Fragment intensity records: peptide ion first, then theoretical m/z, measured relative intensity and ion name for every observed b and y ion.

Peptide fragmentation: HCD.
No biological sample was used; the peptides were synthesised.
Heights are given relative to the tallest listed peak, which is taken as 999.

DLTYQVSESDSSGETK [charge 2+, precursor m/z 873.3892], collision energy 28
1026.422 (999) = y10
1125.491 (595) = y11
330.166 (363) = b3
810.348 (302) = y8
1253.549 (235) = y12
229.118 (227) = b2
939.390 (213) = y9
608.289 (136) = y6
723.316 (120) = y7
621.288 (114) = b5
720.356 (111) = b6
248.160 (92) = y2
493.229 (69) = b4
1416.613 (64) = y13
521.257 (63) = y5
434.225 (62) = y4
708.810 (48) = y13²⁺
627.278 (41) = y12²⁺
147.113 (27) = y1
807.388 (23) = b7
1517.660 (23) = y14
759.334 (15) = y14²⁺
377.203 (15) = y3

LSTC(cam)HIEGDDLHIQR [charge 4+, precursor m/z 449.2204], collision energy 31
560.930 (999) = y14³⁺
416.262 (737) = y3
277.164 (693) = y4²⁺
333.706 (626) = y5²⁺
553.320 (408) = y4
444.893 (332) = y11³⁺
666.836 (327) = y11²⁺
531.919 (315) = y13³⁺
598.307 (308) = y10²⁺
541.765 (288) = y9²⁺
303.178 (287) = y2
498.237 (284) = y12³⁺
477.244 (260) = y8²⁺
1082.522 (157) = y9
175.119 (155) = y1
201.123 (140) = b2
953.480 (139) = y8
391.219 (137) = y6²⁺
746.852 (134) = y12²⁺
1128.463 (121) = b10
599.261 (99) = b5
448.733 (87) = y7²⁺
666.405 (71) = y5
781.432 (30) = y6

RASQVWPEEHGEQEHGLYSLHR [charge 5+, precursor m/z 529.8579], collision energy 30
639.966 (999) = y16³⁺
542.305 (782) = b5
443.236 (436) = b4
845.463 (173) = y7
713.347 (141) = y12²⁺
781.877 (123) = y13²⁺
675.357 (122) = y5
701.993 (104) = y17³⁺
491.764 (79) = y8²⁺
175.119 (76) = y1
910.919 (66) = y15²⁺
364.696 (64) = b6²⁺
512.294 (64) = y4
728.384 (63) = b6
607.615 (57) = y15³⁺
959.446 (47) = y16²⁺
312.178 (41) = y2
788.441 (39) = y6
982.522 (31) = y8
564.601 (29) = y14³⁺
315.178 (28) = b3
228.146 (25) = b2
521.587 (15) = y13³⁺
684.836 (15) = y11²⁺
425.262 (15) = y3
423.235 (13) = y7²⁺
222.122 (8) = b4²⁺

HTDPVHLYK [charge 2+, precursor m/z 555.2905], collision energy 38
147.113 (999) = y1
550.262 (764) = b5
344.164 (697) = b6²⁺
310.176 (617) = y2
354.141 (493) = b3
239.114 (387) = b2
756.440 (254) = y6
687.321 (248) = b6
871.467 (158) = y7
423.260 (155) = y3
400.706 (135) = b7²⁺

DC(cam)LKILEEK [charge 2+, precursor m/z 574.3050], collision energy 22
516.792 (999) = y8²⁺
276.155 (804) = y2
759.461 (310) = y6
276.065 (294) = b2
631.366 (275) = y5
1001.497 (208) = b8
147.113 (186) = y1
389.149 (151) = b3
518.282 (149) = y4
630.328 (136) = b5
743.412 (121) = b6
405.198 (98) = y3
436.776 (36) = y7²⁺

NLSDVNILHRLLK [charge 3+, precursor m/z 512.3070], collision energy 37
779.525 (999) = y6
666.441 (943) = y5
654.393 (480) = y11²⁺
1006.652 (388) = y8
228.134 (378) = b2
147.113 (340) = y1
529.382 (318) = y4
503.830 (282) = y8²⁺
892.609 (272) = y7
529.262 (182) = b5
260.197 (166) = y2
610.877 (147) = y10²⁺
333.724 (126) = y5²⁺
390.266 (116) = y6²⁺
446.808 (112) = y7²⁺
373.281 (66) = y3

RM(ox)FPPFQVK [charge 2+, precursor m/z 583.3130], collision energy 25
920.445 (999) = b7
246.181 (754) = y2
147.113 (668) = y1
460.726 (666) = b7²⁺
1019.513 (618) = b8
792.386 (420) = b6
510.260 (359) = b8²⁺
323.163 (307) = b5²⁺
451.212 (251) = b3
396.697 (186) = b6²⁺
715.414 (181) = y6
274.636 (165) = b4²⁺
374.240 (131) = y3
548.265 (65) = b4
1009.518 (61) = y8
618.361 (46) = y5
862.482 (40) = y7

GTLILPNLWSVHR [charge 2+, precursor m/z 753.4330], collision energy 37
1008.537 (999) = y8
1121.621 (243) = y9
272.160 (206) = b3
684.358 (124) = y5
385.245 (122) = b4
175.119 (101) = y1
498.278 (80) = y4
504.772 (71) = y8²⁺
797.442 (66) = y6
911.485 (65) = y7
1234.705 (52) = y10
312.178 (42) = y2
411.246 (30) = y3
159.076 (18) = b2
561.314 (10) = y9²⁺
1347.790 (9) = y11
456.246 (4) = y7²⁺

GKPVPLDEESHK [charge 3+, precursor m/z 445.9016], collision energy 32
954.453 (999) = y8
477.730 (979) = y8²⁺
744.316 (652) = y6
186.124 (417) = b2
382.245 (365) = b4
147.113 (227) = y1
857.400 (195) = y7
479.298 (191) = b5
371.204 (155) = y3
500.246 (148) = y4
283.176 (135) = b3
629.289 (127) = y5
284.172 (116) = y2
240.152 (71) = b5²⁺
575.791 (58) = y10²⁺
429.204 (48) = y7²⁺
372.662 (42) = y6²⁺
186.106 (40) = y3²⁺

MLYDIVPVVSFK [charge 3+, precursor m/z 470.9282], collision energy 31
676.403 (999) = y6
338.705 (924) = y6²⁺
523.222 (841) = b4
245.132 (454) = b2
480.282 (338) = y4
579.350 (253) = y5
147.113 (193) = y1
636.306 (184) = b5
381.213 (163) = y3
408.195 (83) = b3
502.295 (66) = y9²⁺
294.181 (42) = y2
775.471 (37) = y7

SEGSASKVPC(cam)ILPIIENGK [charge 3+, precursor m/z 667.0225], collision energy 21
770.441 (999) = y7
615.313 (457) = b12²⁺
385.724 (411) = y7²⁺
891.993 (405) = y17²⁺
558.771 (402) = b11²⁺
217.082 (254) = b2
627.350 (169) = y11²⁺
502.229 (132) = b10²⁺
442.266 (123) = y8²⁺
746.368 (122) = b8
1116.535 (103) = b11
784.447 (95) = y14²⁺
883.525 (94) = y8
1229.620 (78) = b12
819.966 (68) = y15²⁺
560.304 (48) = y5
274.103 (46) = b3
1003.451 (44) = b10
863.482 (37) = y16²⁺
361.135 (35) = b4
432.173 (25) = b5
447.220 (24) = y4
673.388 (24) = y6
996.609 (23) = y9
1253.692 (23) = y11
663.840 (21) = b13²⁺
647.299 (20) = b7
740.931 (16) = y13²⁺
720.382 (13) = b14²⁺
318.177 (12) = y3
147.113 (11) = y1
676.884 (11) = y12²⁺
841.445 (9) = b16²⁺
519.205 (8) = b6
204.134 (7) = y2

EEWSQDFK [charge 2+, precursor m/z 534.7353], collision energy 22
624.299 (999) = y5
810.378 (648) = y6
405.693 (595) = y6²⁺
537.267 (287) = y4
409.208 (262) = y3
294.181 (247) = y2
259.092 (224) = b2
147.113 (109) = y1
445.172 (26) = b3
939.421 (19) = y7
775.289 (18) = b6
470.214 (14) = y7²⁺
532.204 (10) = b4
312.653 (8) = y5²⁺
922.358 (3) = b7

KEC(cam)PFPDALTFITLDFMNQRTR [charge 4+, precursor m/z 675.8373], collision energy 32
641.322 (999) = y10²⁺
697.864 (900) = y11²⁺
821.922 (899) = y13²⁺
771.398 (791) = y12²⁺
476.743 (380) = y7²⁺
945.413 (310) = b8
662.297 (241) = b5
590.798 (198) = y9²⁺
874.376 (177) = b7
878.464 (155) = y14²⁺
175.119 (130) = y1
534.256 (128) = y8²⁺
971.496 (97) = y16²⁺
580.276 (97) = b10²⁺
1020.023 (96) = y17²⁺
913.983 (90) = y15²⁺
1058.498 (84) = b9
418.175 (76) = b3
515.228 (58) = b4
473.210 (55) = b8²⁺
1159.545 (35) = b10

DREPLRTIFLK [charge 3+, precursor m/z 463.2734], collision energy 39
564.812 (999) = b9²⁺
491.277 (907) = b8²⁺
147.113 (606) = y1
434.735 (534) = b7²⁺
384.212 (240) = b6²⁺
401.178 (224) = b3
621.354 (134) = b10²⁺
272.135 (123) = b2
260.197 (108) = y2
611.315 (63) = b5
494.321 (57) = y8²⁺
498.231 (54) = b4
407.265 (45) = y3
1128.616 (34) = b9
981.548 (24) = b8
249.619 (15) = b4²⁺
201.093 (8) = b3²⁺
520.349 (8) = y4